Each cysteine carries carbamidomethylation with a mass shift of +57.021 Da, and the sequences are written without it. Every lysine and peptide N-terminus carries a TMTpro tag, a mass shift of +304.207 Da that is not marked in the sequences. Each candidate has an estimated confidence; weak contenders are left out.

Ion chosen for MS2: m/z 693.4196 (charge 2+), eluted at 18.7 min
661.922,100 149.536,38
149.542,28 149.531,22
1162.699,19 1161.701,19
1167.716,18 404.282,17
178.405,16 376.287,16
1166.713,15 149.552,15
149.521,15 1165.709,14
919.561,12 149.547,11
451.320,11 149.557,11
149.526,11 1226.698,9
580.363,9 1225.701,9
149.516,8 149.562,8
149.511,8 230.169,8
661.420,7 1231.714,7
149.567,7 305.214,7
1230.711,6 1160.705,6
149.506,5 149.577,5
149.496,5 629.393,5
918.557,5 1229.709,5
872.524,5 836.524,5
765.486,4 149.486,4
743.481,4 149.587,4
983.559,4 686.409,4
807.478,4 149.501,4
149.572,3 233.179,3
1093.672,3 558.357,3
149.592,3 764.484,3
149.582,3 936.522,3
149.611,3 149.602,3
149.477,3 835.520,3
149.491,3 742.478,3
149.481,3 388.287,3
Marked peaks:
- 451.320: y1 +K
- 580.363: y2 +E
- 764.484: y4 +AI
- 835.520: y5 +A
- 404.282: b1 +V
- 918.557: y6-CH4SO
- 558.357: b3-CH4SO
- 629.393: b4-CH4SO
- 742.478: b5-CH4SO
- 376.287: a1
- 661.420: prec-CH4SO^2+
- 305.214: whole tag
Assignment: VM[+15.9949]AAIEK
Estimated confidence: 90%
Chemical formula: C49[13C]14H110N10[15N]4O17S
Precursor mass error: +0.1 ppm
Intensity explained: 14%
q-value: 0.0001
Precursor neutral mass: 1384.825 Da
Residues the ladder does not order: A4-I5

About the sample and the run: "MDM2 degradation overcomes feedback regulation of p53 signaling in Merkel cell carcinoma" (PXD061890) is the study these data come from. Taxon: Homo sapiens. Digestion was done with trypsin. For these measurements the instrument was Orbitrap Fusion Lumos and fragmentation was done by HCD.